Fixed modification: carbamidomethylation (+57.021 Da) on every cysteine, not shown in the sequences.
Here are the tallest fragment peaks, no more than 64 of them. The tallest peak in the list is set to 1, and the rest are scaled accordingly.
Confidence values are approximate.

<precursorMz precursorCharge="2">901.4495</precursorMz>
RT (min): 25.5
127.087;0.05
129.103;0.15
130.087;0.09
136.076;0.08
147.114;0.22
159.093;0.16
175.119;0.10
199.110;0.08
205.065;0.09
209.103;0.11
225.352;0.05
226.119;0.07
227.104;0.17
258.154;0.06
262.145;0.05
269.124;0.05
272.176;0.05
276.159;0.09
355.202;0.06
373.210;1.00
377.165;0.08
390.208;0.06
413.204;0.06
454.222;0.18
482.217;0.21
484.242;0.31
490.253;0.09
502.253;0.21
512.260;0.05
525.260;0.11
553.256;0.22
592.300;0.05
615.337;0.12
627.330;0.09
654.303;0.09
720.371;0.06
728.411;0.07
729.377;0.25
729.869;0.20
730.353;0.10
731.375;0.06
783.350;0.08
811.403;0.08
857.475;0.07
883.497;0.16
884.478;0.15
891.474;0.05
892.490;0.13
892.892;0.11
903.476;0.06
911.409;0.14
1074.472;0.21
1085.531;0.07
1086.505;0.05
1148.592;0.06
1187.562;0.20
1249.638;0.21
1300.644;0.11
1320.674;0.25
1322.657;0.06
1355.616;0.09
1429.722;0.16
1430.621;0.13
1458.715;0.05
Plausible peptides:
1. TGWHATEQYLIEPEK - 99%
PTMs: none; Precursor mass error: +9.0 ppm; Intensity explained: 65%; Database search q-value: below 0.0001; Protein's organism: Homo sapiens; Measured neutral mass: 1800.884 Da
Explained peaks: y1-H2O = 129.103; y1-NH3 = 130.087; Y immonium = 136.076; y1 = 147.114; W immonium = 159.093; int. EP-CO = 199.110; int. HA = 209.103; int. EP = 227.104; y2 = 276.159; y3-H2O = 355.202; y3 = 373.210; a4 = 454.222; b4 = 482.217; y4-H2O = 484.242; y4 = 502.253; a5 = 525.260; b5 = 553.256; y5 = 615.337; b6 = 654.303; y12-H2O++ = 720.371; y12++ = 729.377; b7 = 783.350; y7 = 891.474; b8 = 911.409; b9 = 1074.472; y9 = 1148.592; b10 = 1187.562; y10 = 1249.638; b11 = 1300.644; y11 = 1320.674

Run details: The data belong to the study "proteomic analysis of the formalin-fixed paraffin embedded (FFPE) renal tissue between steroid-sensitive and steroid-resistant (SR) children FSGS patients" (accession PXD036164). The sample was taken from Homo sapiens. Recorded for this sample: material: kidney biopsy, formalin-fixed paraffin-embedded; clinical group: focal segmental glomerulosclerosis (children). enzyme=trypsin. Fragmentation was carried out by HCD, with Q Exactive HF as the instrument.